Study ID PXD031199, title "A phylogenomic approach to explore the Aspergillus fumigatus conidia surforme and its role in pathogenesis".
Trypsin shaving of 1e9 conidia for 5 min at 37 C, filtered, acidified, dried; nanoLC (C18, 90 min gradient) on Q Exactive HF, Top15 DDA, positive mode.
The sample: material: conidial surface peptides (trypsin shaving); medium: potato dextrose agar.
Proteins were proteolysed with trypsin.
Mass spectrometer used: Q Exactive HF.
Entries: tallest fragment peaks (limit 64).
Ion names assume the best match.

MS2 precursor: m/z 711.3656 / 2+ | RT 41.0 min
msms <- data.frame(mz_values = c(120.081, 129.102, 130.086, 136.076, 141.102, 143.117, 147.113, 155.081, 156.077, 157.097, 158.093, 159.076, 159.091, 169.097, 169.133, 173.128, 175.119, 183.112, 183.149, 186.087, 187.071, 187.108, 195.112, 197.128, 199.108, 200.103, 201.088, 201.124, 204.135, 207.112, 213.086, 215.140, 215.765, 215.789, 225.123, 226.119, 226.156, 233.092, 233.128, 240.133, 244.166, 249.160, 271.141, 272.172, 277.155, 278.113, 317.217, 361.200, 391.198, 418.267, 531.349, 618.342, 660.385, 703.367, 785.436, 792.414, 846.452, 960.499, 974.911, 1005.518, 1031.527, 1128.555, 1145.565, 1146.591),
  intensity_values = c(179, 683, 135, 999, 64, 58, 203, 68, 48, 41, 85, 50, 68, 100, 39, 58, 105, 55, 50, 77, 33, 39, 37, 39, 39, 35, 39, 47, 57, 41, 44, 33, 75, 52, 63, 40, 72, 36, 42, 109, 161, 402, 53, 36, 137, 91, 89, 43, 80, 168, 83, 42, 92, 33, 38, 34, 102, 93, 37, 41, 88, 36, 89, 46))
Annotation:
y1: 147.113
y3: 317.217
y4: 418.267
y5: 531.349
y6: 660.385
y8: 846.452
y9: 960.499
y10: 1031.527
y11: 1145.565
b2: 277.155
b3: 391.198
y1-H2O: 129.102
y1-NH3: 130.086
y11-NH3: 1128.555
a2: 249.160
int NA-CO: 158.093
int TG: 159.076
int NA: 186.087
int GE: 187.071
int IT-H2O: 197.128
int IT: 215.140
int YN: 278.113
imm(Y): 136.076
Hits: {"IYNANGEEITGIK": 0.99}
Molecular formula: C62H100N16O22 | Precursor mass error: -2.2 ppm | Explained intensity: 62% | Bonds covered: 9 of 12 | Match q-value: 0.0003 | Measured neutral mass: 1420.717 Da